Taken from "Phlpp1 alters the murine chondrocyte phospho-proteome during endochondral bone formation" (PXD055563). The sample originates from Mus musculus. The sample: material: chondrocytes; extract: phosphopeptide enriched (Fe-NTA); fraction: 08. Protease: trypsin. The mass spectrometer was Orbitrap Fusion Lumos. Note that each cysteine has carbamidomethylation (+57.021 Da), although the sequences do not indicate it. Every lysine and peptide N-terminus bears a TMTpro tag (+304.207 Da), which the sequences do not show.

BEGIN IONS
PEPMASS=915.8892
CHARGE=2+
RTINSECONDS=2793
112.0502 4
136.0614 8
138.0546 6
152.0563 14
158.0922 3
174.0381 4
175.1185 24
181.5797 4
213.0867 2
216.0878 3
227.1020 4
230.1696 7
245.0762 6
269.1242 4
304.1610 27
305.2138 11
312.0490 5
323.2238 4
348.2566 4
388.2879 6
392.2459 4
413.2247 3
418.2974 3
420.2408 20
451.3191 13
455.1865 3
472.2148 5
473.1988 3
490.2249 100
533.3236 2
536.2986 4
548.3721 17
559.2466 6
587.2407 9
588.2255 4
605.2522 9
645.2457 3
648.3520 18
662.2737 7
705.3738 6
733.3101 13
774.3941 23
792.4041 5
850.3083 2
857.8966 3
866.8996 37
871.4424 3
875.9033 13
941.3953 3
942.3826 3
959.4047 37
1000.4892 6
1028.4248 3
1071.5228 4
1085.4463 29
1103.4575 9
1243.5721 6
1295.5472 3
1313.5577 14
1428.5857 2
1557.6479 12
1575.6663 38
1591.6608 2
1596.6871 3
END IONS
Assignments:
  158.0922 y1-NH3
  175.1185 y1
  227.1020 int. PE
  304.1610 y2
  305.2138 cleaved tag
  392.2459 a1
  420.2408 b1
  472.2148 y4-H2O
  473.1988 y4-NH3
  490.2249 y4
  533.3236 b2
  587.2407 y5-H2O
  588.2255 y5-NH3
  605.2522 y5
  645.2457 y6-NH3
  648.3520 b3
  662.2737 y6
  705.3738 b4
  733.3101 y7
  774.3941 b5-H3PO4
  866.8996 prec-H3PO4++
  871.4424 b6-H3PO4
  941.3953 y9-H2O
  942.3826 y9-NH3
  959.4047 y9
  1000.4892 b7-H3PO4
  1028.4248 y10-H3PO4
  1071.5228 b8-H3PO4
  1085.4463 y11-H3PO4
  1243.5721 b10-H3PO4
  1313.5577 y13-H3PO4
Best candidate: DLDGS[Phospho]PEAGDGEER
Probability correct: 99%
Modifications: phosphorylation on S5
Theoretical neutral mass: 1829.7641 Da
Error: -0.2 ppm
Share of listed intensity explained: 66%
From protein: Box C/D snoRNA protein 1 (Znhit6, Q3UFB2)
Location: 35-48
Taxon: Mus musculus
Measured neutral mass: 1829.764 Da